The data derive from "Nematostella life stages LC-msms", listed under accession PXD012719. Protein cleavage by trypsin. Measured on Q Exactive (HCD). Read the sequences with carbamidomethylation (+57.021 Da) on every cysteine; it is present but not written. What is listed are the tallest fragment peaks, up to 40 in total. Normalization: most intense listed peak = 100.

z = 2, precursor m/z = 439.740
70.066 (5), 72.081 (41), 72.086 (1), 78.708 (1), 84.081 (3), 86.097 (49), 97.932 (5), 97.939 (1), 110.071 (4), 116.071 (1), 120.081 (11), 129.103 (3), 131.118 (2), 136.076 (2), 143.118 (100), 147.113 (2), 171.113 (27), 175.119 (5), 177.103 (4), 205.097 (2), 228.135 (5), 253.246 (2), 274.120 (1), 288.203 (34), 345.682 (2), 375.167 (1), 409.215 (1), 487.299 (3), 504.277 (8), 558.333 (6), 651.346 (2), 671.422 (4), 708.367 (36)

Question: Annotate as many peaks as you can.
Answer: 175.119 is y1 +R, 288.203 is y2 +I, 504.277 is y4 +TD, 651.346 is y5 +F, 708.367 is y6 +G, 171.113 is b2 +AV, 228.135 is b3 +G, 345.682 is y6-H2O 2+, 143.118 is a2, 177.103 is int GF-CO, 205.097 is int GF, 72.081 is imm. V, 86.097 is imm. L/I, 120.081 is imm. F

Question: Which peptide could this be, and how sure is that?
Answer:
1. AVGFTDIR [0.99]